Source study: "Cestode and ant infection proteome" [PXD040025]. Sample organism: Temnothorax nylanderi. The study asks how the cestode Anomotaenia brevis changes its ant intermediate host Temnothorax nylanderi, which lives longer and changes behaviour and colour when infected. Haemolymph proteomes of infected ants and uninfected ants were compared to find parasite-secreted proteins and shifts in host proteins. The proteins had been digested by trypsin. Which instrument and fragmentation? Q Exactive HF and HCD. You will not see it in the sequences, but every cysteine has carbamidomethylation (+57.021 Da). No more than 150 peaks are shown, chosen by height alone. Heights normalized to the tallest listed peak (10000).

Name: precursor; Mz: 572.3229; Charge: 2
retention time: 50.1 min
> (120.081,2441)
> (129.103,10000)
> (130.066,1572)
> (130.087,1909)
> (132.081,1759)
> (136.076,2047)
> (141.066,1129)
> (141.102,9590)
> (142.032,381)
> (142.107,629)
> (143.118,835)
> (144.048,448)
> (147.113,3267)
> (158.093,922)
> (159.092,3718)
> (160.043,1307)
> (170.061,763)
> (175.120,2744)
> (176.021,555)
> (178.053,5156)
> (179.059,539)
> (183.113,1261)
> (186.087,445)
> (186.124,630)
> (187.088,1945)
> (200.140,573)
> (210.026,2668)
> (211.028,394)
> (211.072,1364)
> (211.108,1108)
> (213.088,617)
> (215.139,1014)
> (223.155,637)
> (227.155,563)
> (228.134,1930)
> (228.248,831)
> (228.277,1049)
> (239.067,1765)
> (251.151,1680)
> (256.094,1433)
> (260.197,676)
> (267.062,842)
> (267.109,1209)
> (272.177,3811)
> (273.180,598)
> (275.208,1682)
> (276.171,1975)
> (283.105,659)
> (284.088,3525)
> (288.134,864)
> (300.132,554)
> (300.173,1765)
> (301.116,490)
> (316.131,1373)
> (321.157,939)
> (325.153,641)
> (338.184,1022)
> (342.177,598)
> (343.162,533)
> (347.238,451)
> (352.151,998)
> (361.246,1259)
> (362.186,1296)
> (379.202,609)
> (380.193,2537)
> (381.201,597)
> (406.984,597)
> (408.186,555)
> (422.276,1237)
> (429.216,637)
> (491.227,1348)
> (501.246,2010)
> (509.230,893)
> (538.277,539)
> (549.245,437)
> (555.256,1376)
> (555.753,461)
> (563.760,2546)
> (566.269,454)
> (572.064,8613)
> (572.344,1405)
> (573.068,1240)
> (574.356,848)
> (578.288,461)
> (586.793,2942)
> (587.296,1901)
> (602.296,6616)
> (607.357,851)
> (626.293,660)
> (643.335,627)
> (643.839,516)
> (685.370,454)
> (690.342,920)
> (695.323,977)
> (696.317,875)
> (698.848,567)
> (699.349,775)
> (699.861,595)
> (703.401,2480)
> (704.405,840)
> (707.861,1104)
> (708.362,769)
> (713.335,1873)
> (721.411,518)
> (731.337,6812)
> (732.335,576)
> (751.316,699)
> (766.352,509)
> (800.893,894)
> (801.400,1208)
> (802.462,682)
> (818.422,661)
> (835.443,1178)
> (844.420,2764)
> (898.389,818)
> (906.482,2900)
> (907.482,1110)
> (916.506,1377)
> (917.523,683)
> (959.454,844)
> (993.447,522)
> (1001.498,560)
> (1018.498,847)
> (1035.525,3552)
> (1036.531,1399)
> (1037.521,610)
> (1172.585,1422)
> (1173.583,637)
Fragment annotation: [(147.11, "y1 +K"), (260.20, "y2 +L"), (361.25, "y3 +T"), (574.36, "y5 +NV"), (703.40, "y6 +E"), (802.46, "y7 +V"), (916.51, "y8 +N"), (228.13, "b2 +LN"), (342.18, "b3 +N"), (129.10, "y1-H2O"), (130.09, "y1-NH3"), (211.11, "b2-NH3"), (325.15, "b3-NH3"), (200.14, "a2"), (704.41, "y6 isotope")]
Best hit: LNNVENVTLK, fairly high
Formula: C49H86N14O17; Monoisotopic mass: 1142.6295 Da; Mass error: +1.5 ppm; Share of listed intensity explained: 15%; Cleavages seen: 7 of 9; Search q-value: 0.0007; Observed mass: 1142.631 Da; Residues whose order the peaks leave open: L1-N2, N6-V7